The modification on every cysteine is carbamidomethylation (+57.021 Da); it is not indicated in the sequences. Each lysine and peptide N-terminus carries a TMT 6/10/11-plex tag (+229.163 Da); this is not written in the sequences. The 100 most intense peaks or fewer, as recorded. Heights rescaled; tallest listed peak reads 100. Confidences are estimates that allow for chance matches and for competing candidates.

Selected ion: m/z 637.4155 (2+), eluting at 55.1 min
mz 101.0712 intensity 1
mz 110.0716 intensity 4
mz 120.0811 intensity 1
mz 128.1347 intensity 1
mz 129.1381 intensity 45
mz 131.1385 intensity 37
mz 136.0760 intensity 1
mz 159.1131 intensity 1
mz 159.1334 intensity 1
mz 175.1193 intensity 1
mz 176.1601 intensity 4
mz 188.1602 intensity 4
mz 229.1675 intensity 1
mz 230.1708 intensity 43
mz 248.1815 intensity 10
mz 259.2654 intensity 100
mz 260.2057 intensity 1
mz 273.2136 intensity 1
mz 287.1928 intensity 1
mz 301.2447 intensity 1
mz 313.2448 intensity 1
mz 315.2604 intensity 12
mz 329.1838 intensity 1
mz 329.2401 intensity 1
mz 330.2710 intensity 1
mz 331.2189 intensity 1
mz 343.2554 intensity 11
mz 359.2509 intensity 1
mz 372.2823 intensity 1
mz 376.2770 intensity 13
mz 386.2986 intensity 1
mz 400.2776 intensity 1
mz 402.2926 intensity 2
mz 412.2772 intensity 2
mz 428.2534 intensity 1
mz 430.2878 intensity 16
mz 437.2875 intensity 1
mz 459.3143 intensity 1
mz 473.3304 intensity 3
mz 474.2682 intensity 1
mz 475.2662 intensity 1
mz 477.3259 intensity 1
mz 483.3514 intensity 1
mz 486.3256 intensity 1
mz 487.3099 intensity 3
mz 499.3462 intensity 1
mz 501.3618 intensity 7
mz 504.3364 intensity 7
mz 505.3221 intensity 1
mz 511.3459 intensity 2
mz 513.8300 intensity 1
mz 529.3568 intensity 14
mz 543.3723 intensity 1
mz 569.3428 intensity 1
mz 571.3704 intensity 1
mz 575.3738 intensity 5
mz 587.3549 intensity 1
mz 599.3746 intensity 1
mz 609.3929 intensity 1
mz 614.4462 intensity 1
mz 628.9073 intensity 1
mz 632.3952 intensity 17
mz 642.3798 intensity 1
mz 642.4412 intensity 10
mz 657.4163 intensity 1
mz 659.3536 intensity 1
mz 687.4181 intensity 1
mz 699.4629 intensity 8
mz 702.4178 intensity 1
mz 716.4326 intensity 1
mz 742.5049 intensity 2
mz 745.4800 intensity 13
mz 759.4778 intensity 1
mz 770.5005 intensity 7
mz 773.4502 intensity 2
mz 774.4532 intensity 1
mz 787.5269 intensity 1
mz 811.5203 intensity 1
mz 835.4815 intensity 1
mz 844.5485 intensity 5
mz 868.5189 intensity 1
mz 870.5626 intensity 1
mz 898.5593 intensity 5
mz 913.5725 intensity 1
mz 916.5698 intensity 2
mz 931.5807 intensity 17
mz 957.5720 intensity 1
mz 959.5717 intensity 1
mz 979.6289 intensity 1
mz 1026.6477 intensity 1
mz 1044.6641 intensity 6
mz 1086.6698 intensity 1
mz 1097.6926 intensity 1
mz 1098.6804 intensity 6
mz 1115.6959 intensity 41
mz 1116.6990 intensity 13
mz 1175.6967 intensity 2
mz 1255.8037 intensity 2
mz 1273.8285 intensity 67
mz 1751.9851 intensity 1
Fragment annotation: {"101.07": "Q immonium", "128.13": "reporter", "129.14": "reporter", "131.14": "reporter", "230.17": "tag ion", "315.26": "a1", "343.26": "b1", "359.25": "y1-NH3", "376.28": "y1", "402.29": "a2", "412.28": "b2-H2O", "430.29": "b2", "486.33": "y2-H2O", "487.31": "y2-NH3", "501.36": "a3", "504.34": "y2", "511.35": "b3-H2O", "529.36": "b3", "575.37": "y3", "614.45": "a4", "628.91": "p-NH3(2+)", "632.40": "y4", "642.44": "b4", "699.46": "b5", "742.50": "a6", "745.48": "y5", "770.50": "b6", "844.55": "y6", "870.56": "a7", "898.56": "b7", "913.57": "y7-H2O", "931.58": "y7", "1273.83": "p"}
ID: ISVLGAQK
Chance of being right: 0.99
PTMs: only the fixed ones
Formula: C52[13C]8H106N12[15N]2O15
Precursor mass error: -0.5 ppm
Bond coverage: 7 of 7
From protein: Probable HTH-type transcriptional repressor ExuR (exuR, Q9JMQ1)
Protein positions: 294-301
Taxon: Bacillus subtilis
Residues the ladder does not order: none

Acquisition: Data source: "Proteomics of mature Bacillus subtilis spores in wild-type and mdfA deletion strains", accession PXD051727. This sample is of Bacillus subtilis PY79 origin. Sample details: strain: PY79; material: mature spores; extract: high pH reversed-phase peptide fraction; fraction: 7. Proteins were subjected to digestion with trypsin. Source instrument: Orbitrap Fusion.